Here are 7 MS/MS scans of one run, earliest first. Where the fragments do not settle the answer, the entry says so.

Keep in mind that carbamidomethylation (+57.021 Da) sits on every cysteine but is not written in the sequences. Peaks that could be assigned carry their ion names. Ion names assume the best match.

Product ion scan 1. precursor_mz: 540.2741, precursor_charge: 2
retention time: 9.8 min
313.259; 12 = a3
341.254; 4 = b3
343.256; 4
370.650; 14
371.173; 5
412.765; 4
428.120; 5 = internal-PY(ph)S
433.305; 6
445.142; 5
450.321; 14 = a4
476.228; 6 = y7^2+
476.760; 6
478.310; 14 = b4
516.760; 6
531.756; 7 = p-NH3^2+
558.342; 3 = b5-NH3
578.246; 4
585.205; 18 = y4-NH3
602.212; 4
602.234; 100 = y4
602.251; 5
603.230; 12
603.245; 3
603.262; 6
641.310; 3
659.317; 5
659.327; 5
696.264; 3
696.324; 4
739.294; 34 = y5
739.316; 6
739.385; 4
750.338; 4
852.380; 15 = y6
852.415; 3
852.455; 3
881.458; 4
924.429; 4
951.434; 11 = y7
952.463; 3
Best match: KVIHPY(ph)SR (99%)
Calculated monoisotopic mass: 1078.5325 Da
Bond coverage: 4 of 7

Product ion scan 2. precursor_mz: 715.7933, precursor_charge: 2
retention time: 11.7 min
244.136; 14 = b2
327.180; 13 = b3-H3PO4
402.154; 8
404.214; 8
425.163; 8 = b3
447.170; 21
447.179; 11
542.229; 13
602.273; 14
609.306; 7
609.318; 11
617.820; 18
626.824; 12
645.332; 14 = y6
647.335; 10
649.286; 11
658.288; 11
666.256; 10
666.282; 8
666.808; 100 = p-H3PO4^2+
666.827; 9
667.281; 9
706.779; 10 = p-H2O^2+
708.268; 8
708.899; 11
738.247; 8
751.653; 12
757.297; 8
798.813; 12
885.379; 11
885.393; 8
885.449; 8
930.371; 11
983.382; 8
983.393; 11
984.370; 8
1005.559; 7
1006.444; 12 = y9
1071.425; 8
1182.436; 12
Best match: SRT(ph)PPS(ph)APSQSR (60%) / S(ph)RTPPS(ph)APSQSR (20%)

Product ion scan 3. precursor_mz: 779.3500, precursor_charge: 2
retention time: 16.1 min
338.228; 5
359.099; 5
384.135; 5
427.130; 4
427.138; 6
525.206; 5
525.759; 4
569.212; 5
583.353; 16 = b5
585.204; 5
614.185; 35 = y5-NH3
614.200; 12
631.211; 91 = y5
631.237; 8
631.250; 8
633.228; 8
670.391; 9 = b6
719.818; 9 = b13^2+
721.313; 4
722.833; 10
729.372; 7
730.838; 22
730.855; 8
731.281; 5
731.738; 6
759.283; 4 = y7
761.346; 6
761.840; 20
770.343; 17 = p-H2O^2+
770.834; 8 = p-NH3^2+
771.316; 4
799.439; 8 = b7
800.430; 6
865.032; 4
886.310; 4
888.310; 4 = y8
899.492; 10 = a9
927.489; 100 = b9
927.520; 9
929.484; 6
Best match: KVQQVSEGAPY(ph)NGT (90%)
Calculated monoisotopic mass: 1556.6872 Da
Bond coverage: 5 of 13

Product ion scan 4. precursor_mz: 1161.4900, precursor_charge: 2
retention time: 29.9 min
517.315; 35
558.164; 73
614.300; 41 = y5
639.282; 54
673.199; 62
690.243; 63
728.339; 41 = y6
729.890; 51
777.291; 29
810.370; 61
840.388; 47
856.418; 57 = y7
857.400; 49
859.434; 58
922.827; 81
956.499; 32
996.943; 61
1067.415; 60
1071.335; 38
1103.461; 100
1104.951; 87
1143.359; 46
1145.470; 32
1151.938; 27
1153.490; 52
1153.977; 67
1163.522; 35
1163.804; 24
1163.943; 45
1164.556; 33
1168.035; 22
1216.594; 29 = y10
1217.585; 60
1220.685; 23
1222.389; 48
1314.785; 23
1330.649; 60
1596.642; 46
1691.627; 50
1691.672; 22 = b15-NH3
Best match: QDSSTGSYS(ph)INFVQNPNNNR (35%) / QDSSTGSY(ph)SINFVQNPNNNR (10%) / QDSSTGS(ph)YSINFVQNPNNNR (5%)

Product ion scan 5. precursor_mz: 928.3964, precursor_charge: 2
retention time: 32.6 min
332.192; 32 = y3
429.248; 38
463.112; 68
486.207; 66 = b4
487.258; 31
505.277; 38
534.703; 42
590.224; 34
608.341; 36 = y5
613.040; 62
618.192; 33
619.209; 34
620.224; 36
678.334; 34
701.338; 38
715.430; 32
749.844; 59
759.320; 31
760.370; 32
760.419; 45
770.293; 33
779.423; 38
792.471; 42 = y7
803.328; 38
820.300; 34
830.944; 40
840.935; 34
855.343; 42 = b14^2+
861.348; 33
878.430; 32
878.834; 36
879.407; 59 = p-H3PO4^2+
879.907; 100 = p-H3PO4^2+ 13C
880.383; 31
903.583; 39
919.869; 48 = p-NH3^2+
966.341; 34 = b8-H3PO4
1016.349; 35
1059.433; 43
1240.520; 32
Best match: AYHNS(ph)PAY(ph)LAYINAK (85%) / AY(ph)HNS(ph)PAYLAYINAK (5%)
Calculated monoisotopic mass: 1854.7743 Da
Bond coverage: 5 of 14

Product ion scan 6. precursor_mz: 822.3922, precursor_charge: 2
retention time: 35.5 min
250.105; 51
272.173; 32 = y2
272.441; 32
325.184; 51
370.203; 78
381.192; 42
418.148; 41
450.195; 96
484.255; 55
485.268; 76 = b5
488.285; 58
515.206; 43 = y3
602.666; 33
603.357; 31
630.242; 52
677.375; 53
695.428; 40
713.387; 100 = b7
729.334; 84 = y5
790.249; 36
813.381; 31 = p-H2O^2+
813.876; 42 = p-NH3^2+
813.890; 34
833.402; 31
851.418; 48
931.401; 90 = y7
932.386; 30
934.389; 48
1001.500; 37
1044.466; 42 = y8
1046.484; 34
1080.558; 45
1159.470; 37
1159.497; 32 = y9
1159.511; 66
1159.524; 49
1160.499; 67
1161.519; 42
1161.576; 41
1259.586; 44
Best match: TGQVVDISDTIY(ph)PR (90%)
Calculated monoisotopic mass: 1642.7604 Da
Bond coverage: 6 of 13

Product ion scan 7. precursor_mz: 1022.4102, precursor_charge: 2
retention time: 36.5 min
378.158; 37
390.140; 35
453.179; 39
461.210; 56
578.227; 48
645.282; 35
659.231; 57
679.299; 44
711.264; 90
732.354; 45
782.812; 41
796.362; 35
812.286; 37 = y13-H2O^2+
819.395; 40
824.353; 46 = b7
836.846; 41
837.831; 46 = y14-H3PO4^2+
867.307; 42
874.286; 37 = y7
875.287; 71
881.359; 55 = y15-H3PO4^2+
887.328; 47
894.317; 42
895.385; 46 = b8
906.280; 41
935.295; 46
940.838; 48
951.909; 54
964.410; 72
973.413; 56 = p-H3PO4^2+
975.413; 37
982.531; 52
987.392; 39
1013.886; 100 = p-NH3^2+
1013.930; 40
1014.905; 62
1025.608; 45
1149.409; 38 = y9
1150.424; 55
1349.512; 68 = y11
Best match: ALSMYEEAFQNTS(ph)DSDR (45%) / ALSMYEEAFQNTSDS(ph)DR (35%) / ALSMYEEAFQNT(ph)SDSDR (10%)

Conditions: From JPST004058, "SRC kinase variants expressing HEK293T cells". Organism(s): Homo sapiens. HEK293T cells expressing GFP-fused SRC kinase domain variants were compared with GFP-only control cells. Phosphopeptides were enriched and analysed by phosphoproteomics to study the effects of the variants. Recorded for this sample: strain: HEK293T; material: cell lysate; extract: TiO2 phosphopeptide enrichment. The digest was prepared with trypsin.